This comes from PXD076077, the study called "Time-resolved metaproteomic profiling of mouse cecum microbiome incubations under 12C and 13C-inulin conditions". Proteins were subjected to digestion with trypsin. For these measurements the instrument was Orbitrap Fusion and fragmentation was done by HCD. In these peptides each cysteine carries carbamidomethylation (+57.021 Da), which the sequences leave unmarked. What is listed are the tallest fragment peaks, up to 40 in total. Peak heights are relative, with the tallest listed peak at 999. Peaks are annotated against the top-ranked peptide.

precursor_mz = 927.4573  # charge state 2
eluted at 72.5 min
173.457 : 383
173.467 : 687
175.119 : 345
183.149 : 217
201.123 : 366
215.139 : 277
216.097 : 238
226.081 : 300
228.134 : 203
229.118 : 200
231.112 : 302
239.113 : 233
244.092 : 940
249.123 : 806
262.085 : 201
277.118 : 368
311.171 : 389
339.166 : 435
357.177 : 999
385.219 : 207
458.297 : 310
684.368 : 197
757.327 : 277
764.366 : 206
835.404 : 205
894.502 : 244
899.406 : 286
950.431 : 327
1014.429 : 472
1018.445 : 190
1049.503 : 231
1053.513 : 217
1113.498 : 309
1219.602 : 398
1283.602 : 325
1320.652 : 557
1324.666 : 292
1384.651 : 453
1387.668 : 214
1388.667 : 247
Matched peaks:
- 175.12: y1 +R
- 757.33: y6
- 899.41: y8 +AA
- 1014.43: y9 +D
- 1113.50: y10 +V
- 1283.60: y12 +GL
- 1384.65: y13 +T
- 244.09: b2 +EN
- 357.18: b3 +L
- 764.37: y7-CH4SO
- 835.40: y8-CH4SO
- 950.43: y9-CH4SO
- 1049.50: y10-CH4SO
- 1219.60: y12-CH4SO
- 1320.65: y13-CH4SO
- 226.08: b2-H2O
- 339.17: b3-H2O
- 216.10: a2
Match: ENLITGLVDAASYNM(ox)AR (confidence 50%); or ENLLTGLVDAASYNM(ox)AR (confidence 50%)
Observed mass: 1852.900 Da